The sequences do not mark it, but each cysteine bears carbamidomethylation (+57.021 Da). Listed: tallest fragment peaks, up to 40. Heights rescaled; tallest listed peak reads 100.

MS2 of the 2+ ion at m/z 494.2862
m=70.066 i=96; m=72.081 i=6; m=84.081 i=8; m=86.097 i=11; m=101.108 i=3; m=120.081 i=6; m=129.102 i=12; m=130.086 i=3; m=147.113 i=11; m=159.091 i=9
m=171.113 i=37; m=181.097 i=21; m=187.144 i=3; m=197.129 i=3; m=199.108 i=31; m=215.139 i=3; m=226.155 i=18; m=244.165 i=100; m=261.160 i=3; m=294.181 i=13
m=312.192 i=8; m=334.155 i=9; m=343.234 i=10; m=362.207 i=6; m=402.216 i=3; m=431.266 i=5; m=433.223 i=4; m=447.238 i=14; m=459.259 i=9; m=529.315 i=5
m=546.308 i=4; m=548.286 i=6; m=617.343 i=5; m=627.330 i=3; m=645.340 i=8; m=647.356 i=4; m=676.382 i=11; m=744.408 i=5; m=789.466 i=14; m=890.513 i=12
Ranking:
  PTLFWVPK	0.99
Formula: C51H74N10O10
Monoisotopic mass: 986.5589 Da
Protein: Protein disulfide-isomerase (PSYICH_LOCUS4166, A0A9P0CMB4)
Termini: one end was not made by the enzyme
Annotation: y1 147.113; y2 244.165; y3 343.234; y4 529.315; y5 676.382; y6 789.466; y7 890.513; b2 199.108; b3 312.192; b4 459.259; b5 645.340; b6 744.408; y1-H2O 129.102; y1-NH3 130.086; y2-H2O 226.155; b2-H2O 181.097; b3-H2O 294.181; b5-H2O 627.330; a2 171.113; a4 431.266; a5 617.343; int(TL-CO) 187.144; int(VP) 197.129; int(TL) 215.139; int(LF) 261.160; int(FW) 334.155; int(TLF) 362.207; int(FWV) 433.223; int(LFW) 447.238; int(LFWV) 546.308; int(TLFW) 548.286; imm P 70.066; imm V 72.081; imm K-NH3 84.081; imm L/I 86.097; imm K 101.108; imm F 120.081; imm W 159.091

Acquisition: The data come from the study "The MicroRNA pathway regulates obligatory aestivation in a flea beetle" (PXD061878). Source species: Psylliodes chrysocephalus. Conditions of this sample: material: whole body, adult females (pool of 4). Cleaved with trypsin. The instrument in this experiment was Q Exactive; ions were fragmented by HCD.